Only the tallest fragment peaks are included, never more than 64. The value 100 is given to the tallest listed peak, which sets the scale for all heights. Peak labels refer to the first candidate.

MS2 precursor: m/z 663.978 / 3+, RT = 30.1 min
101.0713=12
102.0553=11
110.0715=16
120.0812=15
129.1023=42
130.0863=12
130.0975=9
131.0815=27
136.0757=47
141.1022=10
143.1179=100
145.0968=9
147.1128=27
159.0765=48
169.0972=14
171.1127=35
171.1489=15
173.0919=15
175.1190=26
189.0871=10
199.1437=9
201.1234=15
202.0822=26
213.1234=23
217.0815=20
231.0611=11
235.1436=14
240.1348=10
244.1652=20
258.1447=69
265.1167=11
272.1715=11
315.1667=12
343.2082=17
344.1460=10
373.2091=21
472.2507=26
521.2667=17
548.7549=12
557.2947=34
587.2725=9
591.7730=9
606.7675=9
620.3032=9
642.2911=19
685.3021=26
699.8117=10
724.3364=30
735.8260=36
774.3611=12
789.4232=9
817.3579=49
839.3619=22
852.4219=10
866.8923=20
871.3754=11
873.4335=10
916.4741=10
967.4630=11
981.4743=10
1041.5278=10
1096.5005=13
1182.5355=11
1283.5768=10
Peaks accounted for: 175.1190: y1+ | 272.1715: y2+ | 343.2082: y3+ | 472.2507: y4+ | 587.2725: y5+ | 724.3364: y6+ | 839.3619: y7+ | 967.4630: y8+ | 1096.5005: y9+ | 548.7549: y9++ | 685.3021: y12++ | 735.8260: y13++ | 817.3579: y14++ | 866.8923: y15++ | 159.0765: b2+ | 258.1447: b3+ | 240.1348: b3-H2O+ | 131.0815: a2+ | 141.1022: internal AP-CO | 143.1179: internal AV-CO | 169.0972: internal AP | 171.1127: internal AV | 171.1489: internal VV-CO | 189.0871: internal TS | 199.1437: internal VV | 265.1167: internal YT | 102.0553: E immonium | 110.0715: H immonium | 136.0757: Y immonium
Possible peptides:
  SAVVYTSADEKDHDEAPR (secure)
Mods: none | Monoisotopic mass: 1988.9076 Da | Matched intensity: 59% | Bond coverage: 14 of 17 | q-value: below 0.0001 | Protein's organism: Drosophila melanogaster

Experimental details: The analysed material came from Drosophila melanogaster. Protein cleavage by trypsin. The spectra come from Q Exactive, and fragmentation was by HCD.